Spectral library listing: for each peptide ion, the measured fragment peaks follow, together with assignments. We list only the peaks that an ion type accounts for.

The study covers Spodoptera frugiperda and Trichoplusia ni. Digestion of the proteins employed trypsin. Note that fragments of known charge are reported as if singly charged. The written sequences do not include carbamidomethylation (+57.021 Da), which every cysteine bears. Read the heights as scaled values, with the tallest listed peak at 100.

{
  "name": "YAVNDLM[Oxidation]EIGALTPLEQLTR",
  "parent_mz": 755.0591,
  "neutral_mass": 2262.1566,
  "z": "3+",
  "peakList": [[136.076,3,"Imm-Y"],[175.119,2,"y1+"],[207.113,4,"a2+"],[235.107,8,"b2+"],[517.307,3,"y4+"],[646.352,3,"y5+"],[759.431,6,"y6+"],[856.489,100,"y7+"],[952.415,11,"b8+"],[957.541,19,"y8+"],[1070.620,8,"y9+"],[1180.677,3,"y11-H2O+"],[1193.546,2,"b11+"],[1198.677,14,"y11+"]]
}
Confidence: confident

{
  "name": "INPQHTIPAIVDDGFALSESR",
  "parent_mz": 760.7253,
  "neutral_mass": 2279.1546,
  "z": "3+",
  "peakList": [[169.097,10,"int(PA)"],[200.139,6,"a2+"],[262.152,33,"y2+"],[282.182,8,"int(IPA)"],[363.176,7,"int(PQH)"],[478.228,30,"y4+"],[577.313,7,"int(PQHTI)"],[591.310,26,"y5+"],[662.346,57,"y6+"],[691.353,20,"b6+"],[786.431,16,"b7-H2O+"],[804.439,24,"b7+"],[809.416,22,"y7+"],[866.434,64,"y8+"],[972.517,41,"b9+"],[981.469,21,"y9+"],[1078.485,8,"y10-H2O+"],[1085.612,11,"b10+"],[1096.492,100,"y10+"],[1195.558,40,"y11+"]]
}
Confidence: confident